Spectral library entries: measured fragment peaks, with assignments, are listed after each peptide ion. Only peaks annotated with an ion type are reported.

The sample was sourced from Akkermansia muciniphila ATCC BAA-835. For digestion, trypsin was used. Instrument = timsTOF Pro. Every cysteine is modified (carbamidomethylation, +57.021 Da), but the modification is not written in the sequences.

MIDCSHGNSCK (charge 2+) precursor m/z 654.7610
217.1380 3 a2
360.1588 1 b3
565.2401 5 y5
589.2382 3 y10^2+
645.7557 1 precursor-18^2+
646.2465 6 precursor-17^2+
702.2974 5 y6
789.3203 5 y7
949.3566 7 y8
1064.3860 11 y9
1308.5077 100 precursor
Chance of being right: 99%